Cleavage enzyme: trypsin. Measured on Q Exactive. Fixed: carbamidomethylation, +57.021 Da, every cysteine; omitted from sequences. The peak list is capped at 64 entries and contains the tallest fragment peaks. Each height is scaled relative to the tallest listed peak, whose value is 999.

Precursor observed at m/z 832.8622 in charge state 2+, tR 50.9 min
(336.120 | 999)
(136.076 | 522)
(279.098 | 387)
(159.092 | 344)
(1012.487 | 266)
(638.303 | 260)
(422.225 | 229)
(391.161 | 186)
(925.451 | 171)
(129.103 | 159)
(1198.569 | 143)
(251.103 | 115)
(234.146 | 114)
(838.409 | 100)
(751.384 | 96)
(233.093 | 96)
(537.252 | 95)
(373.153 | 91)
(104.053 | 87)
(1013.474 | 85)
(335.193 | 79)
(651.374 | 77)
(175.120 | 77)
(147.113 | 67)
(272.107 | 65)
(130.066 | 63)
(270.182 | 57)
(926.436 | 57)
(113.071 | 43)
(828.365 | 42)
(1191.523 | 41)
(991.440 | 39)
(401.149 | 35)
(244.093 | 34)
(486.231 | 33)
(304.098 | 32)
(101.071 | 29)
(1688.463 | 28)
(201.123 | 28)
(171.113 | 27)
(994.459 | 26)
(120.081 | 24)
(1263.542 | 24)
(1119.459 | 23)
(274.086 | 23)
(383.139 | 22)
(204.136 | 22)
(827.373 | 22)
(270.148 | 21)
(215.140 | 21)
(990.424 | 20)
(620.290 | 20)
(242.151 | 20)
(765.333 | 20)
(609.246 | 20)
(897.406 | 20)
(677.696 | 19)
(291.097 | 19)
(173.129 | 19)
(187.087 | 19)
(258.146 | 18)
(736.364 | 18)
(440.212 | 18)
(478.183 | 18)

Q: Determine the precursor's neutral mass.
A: First m/z − 1.00728, then × 2: 1663.710 Da.

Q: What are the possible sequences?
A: {"FDGM[Oxidation]WSSSLTDSTSK": "high"}

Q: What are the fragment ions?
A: 104.053 is imm(M), 120.081 is imm(F), 129.103 is y1-H2O, 147.113 is y1, 159.092 is imm(W), 234.146 is y2, 335.193 is y3, 422.225 is y4, 537.252 is y5, 620.290 is y6-H2O, 638.303 is y6, 751.384 is y7, 838.409 is y8, 925.451 is y9, 994.459 is y10-H2O, 1012.487 is y10, 1198.569 is y11

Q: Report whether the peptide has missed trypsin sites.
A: No.

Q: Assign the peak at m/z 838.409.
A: Identity of m/z 838.409: y8 - the last 8 residues (SLTDSTSK), charge 1+.

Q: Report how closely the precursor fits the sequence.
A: The calculated value is m/z 832.8591, and the resulting error is +3.8 ppm.

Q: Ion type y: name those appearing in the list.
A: y1, y2, y3, y4, y5, y6, y7, y8, y9, y10 and y11.